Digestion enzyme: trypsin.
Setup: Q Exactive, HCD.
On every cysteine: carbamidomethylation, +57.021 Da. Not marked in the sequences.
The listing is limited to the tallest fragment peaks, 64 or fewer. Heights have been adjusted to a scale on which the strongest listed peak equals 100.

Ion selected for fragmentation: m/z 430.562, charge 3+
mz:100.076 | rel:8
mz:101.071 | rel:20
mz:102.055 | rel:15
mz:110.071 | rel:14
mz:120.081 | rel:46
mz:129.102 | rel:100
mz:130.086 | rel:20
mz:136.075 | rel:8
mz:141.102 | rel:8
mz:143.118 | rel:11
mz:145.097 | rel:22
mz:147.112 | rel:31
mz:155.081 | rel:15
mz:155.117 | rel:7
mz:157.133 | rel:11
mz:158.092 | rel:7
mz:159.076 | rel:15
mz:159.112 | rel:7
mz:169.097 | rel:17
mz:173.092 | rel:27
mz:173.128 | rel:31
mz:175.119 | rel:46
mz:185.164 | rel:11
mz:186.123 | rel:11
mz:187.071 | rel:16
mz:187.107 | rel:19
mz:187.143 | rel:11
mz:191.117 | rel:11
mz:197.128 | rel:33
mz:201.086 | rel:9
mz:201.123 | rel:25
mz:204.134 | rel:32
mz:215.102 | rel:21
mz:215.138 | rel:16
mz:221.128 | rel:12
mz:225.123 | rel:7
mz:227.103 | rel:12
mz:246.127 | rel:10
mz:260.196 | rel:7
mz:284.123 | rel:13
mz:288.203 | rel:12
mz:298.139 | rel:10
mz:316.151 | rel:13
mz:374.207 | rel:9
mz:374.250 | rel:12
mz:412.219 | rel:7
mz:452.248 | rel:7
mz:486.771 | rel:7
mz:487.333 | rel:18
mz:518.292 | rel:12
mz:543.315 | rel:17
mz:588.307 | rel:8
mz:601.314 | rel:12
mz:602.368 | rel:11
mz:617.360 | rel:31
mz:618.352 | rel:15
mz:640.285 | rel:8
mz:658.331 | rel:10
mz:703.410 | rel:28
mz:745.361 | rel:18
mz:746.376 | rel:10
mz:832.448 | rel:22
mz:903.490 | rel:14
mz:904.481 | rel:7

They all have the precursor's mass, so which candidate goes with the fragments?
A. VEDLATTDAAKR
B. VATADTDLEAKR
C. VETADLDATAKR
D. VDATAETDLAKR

VDATAETDLAKR (D). b and y ions matched to peaks: 2 for A, 3 for B, 2 for C and 8 for D.

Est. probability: 0.98
Matched peaks: 175.12 -> y1; 703.41 -> y6; 832.45 -> y7; 215.10 -> b2; 187.11 -> a2; 487.33 -> y4; 102.06 -> imm. E; 903.49 -> y8; 374.25 -> y3; 158.09 -> y1-NH3; 452.25 -> y8^2